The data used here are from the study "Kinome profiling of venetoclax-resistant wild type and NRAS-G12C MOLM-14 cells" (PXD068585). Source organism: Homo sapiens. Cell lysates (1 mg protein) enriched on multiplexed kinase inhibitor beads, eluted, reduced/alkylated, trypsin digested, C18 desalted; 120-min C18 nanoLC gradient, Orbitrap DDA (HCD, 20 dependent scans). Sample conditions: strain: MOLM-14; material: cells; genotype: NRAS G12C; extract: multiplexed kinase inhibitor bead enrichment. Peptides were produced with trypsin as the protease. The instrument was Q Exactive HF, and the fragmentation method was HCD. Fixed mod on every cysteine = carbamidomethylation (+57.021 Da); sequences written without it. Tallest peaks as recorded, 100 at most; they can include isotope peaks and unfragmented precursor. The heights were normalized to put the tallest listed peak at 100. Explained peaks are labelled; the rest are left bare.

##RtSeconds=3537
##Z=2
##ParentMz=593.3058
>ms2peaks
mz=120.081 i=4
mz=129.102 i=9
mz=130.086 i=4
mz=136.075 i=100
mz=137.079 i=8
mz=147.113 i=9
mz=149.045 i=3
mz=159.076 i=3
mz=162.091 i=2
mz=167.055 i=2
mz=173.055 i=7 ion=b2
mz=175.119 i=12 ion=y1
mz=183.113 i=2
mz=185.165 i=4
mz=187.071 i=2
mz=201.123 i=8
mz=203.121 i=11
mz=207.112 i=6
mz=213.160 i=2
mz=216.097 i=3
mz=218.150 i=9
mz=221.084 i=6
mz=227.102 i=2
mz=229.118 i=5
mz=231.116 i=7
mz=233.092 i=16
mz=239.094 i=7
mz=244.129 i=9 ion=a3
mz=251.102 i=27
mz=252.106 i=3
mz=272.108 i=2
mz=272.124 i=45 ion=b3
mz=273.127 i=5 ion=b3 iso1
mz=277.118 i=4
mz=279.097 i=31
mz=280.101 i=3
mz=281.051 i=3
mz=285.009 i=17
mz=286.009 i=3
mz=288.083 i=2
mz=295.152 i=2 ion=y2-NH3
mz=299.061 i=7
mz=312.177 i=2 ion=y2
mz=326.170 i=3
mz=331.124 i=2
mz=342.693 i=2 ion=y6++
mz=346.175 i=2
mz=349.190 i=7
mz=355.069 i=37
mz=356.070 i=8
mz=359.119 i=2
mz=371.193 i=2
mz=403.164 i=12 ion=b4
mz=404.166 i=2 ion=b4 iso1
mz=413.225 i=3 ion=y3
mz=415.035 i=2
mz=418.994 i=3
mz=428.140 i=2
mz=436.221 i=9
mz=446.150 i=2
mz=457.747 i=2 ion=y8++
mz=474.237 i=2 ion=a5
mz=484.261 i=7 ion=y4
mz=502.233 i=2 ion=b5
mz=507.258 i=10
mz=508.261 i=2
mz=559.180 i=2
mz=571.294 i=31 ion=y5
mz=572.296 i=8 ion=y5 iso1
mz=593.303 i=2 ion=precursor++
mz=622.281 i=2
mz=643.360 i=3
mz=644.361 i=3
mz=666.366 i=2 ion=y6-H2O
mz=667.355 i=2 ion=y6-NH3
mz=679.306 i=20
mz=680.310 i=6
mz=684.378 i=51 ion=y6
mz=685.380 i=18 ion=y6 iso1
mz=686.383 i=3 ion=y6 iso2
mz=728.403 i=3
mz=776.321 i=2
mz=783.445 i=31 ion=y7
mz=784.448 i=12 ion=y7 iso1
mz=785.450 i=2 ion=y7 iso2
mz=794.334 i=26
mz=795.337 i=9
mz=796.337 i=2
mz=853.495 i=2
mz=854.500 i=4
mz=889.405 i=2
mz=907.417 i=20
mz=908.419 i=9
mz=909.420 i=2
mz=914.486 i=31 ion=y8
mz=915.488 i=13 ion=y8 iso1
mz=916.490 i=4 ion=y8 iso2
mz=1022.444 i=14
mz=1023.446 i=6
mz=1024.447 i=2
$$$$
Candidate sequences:
#1 DGVMVLSATHR 0.99
Mods: none
Theoretical neutral mass: 1184.5972 Da
Bond coverage: 9 of 10
Protein: 5'-AMP-activated protein kinase subunit beta-1 (PRKAB1, Q9Y478)
Protein positions: 246-256
Residues the ladder does not order: D1-G2
Likely co-fragmented peptide: YDLDGDASMAK [z=2] - 147.113 -> y1 | 218.150 -> y2 | 279.097 -> b2 | 349.190 -> y3 | 436.221 -> y4 | 507.258 -> y5 | 679.306 -> y7 | 794.334 -> y8 | 907.417 -> y9 | 1022.444 -> y10